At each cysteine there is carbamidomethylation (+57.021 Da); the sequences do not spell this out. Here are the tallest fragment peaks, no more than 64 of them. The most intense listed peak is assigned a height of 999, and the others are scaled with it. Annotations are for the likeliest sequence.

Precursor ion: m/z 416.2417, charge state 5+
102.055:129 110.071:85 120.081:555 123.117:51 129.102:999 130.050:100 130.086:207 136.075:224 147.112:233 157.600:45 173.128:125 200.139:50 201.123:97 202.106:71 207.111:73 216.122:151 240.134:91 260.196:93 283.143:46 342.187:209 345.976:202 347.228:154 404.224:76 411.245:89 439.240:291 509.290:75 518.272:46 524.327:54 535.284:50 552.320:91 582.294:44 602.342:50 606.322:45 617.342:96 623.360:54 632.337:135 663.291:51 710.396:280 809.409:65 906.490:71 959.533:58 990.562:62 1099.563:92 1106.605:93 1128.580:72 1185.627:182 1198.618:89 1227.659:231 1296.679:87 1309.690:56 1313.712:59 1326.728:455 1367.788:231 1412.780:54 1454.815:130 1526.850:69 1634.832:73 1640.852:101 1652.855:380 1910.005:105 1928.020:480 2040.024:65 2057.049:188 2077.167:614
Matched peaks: 147.11 y1 +K; 710.40 y5; 1128.58 y8 +FRD; 1227.66 y9 +V; 1326.73 y10 +V; 1454.82 y11 +K; 509.29 y12^3 +A; 342.19 b4; 439.24 b5 +P; 552.32 b6 +L; 623.36 b7 +A; 1367.79 b13; 129.10 y1-H2O; 130.09 y1-NH3; 1309.69 y10-NH3; 411.25 a5; 524.33 a6; 2077.17 precursor; 518.27 int(VFRD); 120.08 Imm-F; 136.08 Imm-Y
Possible peptides:
1) GRGAPLAKVVFRDPYRFK (prob. 99%)
PTMs: none; Elemental formula: C97H153N29O22; Calculated mass: 2076.1745 Da; Mass error: -1.1 ppm; Intensity explained: 54%; Cleavages seen: 9 of 17; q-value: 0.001; Observed mass: 2076.172 Da; Residues whose order the peaks leave open: G1-A4, F11-D13, P14-F17

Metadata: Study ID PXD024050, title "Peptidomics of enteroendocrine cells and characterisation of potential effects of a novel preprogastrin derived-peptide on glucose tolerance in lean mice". organism=Mus musculus. The spectra come from peptides that were not subjected to protease digestion. Measured on Q Exactive.